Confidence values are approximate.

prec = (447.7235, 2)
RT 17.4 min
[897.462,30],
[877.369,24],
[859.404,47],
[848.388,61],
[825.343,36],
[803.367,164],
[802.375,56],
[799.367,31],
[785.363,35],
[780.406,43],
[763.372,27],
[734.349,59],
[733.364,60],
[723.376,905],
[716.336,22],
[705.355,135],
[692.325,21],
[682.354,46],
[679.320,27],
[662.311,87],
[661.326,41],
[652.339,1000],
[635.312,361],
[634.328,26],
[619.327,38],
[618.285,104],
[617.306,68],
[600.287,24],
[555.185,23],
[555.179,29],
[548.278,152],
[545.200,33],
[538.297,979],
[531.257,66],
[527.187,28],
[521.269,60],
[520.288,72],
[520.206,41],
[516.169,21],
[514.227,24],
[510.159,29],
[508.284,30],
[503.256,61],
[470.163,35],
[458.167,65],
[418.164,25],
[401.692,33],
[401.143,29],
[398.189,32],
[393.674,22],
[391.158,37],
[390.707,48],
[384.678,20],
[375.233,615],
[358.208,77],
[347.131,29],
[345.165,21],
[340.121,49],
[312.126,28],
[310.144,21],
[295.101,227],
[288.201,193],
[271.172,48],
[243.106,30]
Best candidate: GNANYSIR
Confidence: 99%
Elemental formula: C37H59N13O13
Precursor mass error: -3.4 ppm
Matched intensity: 66%
Cleavages seen: 5 of 7
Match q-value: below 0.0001
Cleavage: one end was not made by the enzyme
Assignments:
243.106: b(3)
271.172: y(2)-NH3
288.201: y(2)
340.121: b(4)-NH3
358.208: y(3)-NH3
375.233: y(3)
520.206: b(5)
520.288: y(4)-H2O
521.269: y(4)-NH3
538.297: y(4)
634.328: y(5)-H2O
635.312: y(5)-NH3
652.339: y(5)
705.355: y(6)-H2O
723.376: y(6)

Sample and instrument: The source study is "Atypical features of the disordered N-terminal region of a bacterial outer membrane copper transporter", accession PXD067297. The biological material was derived from Caulobacter vibrioides NA1000. Experimental condition: strain: NA1000; medium: PYE. Enzymatic digestion was performed using trypsin. Note that the instrument was timsTOF Pro.